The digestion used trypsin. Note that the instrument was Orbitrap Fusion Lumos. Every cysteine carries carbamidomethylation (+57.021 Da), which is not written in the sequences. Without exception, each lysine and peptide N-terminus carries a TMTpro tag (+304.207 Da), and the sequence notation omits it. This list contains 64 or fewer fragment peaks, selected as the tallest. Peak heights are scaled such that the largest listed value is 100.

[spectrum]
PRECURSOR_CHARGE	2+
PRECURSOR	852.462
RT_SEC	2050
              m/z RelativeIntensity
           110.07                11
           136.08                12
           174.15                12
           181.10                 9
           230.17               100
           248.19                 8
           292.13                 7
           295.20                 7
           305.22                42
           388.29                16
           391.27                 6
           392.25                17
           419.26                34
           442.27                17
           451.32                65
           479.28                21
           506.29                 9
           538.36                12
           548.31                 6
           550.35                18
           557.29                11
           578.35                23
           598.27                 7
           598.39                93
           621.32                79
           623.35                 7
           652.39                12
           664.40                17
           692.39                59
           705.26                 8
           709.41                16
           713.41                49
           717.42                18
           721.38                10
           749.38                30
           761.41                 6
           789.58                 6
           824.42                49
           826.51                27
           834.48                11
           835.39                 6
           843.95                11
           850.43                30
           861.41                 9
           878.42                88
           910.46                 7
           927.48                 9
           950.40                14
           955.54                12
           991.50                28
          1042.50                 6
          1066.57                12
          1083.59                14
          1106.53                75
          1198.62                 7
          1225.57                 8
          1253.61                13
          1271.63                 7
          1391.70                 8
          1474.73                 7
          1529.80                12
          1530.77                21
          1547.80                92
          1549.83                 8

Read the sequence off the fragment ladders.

Charge 2+ and m/z 852.462 put the neutral mass of the precursor at 1702.909 Da.

y ladder from the C-terminus, baseline water + proton = 19.018:
y1 451.32: +432.30 = K(+304.21)
y2 598.39: +147.07 = F
y3 713.41: +115.02 = D
y4 826.51: +113.10 = L/I
y5 955.54: +129.03 = E
y6 1083.59: +128.05 = Q
y7 1198.62: +115.03 = D
MH+ - last y ion: 505.30 = a gap, perhaps N + S, after taking off the terminal +304.21

For the b series, read from the N-terminus and start from a proton (1.007):
b1 419.26: +418.25 = N with the terminal +304.21
b2 506.29: +87.03 = S
b3 621.32: +115.03 = D
b4 749.38: +128.06 = Q
b5 878.42: +129.04 = E
b6 991.50: +113.08 = L/I
b7 1106.53: +115.03 = D
b8 1253.61: +147.08 = F
Step from the last b ion to MH+ less water: 432.30 = K(+304.21)

Spectrum assigned to NSDQEIDFK (calc. 1702.902 Da). These steps cannot tell L from I.

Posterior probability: 99%
Matched peaks:
y1: 451.32
y2: 598.39
y3: 713.41
y4: 826.51
y5: 955.54
y6: 1083.59
y7: 1198.62
b1: 419.26
b2: 506.29
b3: 621.32
b4: 749.38
b5: 878.42
b6: 991.50
b7: 1106.53
b8: 1253.61
y6-17: 1066.57
b5-17: 861.41
a1: 391.27
a4: 721.38
a5: 850.43
precursor-17^2: 843.95
tag ion: 305.22